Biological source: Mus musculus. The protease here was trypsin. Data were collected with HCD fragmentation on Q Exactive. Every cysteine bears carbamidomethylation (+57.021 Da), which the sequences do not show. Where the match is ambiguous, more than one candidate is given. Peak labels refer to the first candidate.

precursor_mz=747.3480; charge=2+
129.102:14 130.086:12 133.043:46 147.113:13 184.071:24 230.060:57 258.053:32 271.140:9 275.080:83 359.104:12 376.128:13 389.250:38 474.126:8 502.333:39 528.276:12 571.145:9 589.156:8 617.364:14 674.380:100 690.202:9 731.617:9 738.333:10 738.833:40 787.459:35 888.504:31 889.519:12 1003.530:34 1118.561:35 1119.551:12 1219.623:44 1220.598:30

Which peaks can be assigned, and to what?
y1 +K = 147.11; y2 +K(gg) = 389.25; y3 +L = 502.33; y4 +D = 617.36; y5 +G = 674.38; y6 +I = 787.46; y7 +T = 888.50; y8 +D = 1003.53; y9 +D = 1118.56; y10 +T = 1219.62; b2 +CN = 275.08; b3 +T = 376.13; y1-H2O = 129.10; y1-NH3 = 130.09; b2-NH3 = 258.05; b3-NH3 = 359.10; b4-NH3 = 474.13; b5-NH3 = 589.16; b6-NH3 = 690.20; a1 = 133.04; prec-H2O(2+) = 738.33; prec-NH3(2+) = 738.83; GDLK(gg) internal = 528.28

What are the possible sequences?
CNTDDTIGDLK(gg)K
Match probability: 99%

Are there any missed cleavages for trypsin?
None were missed.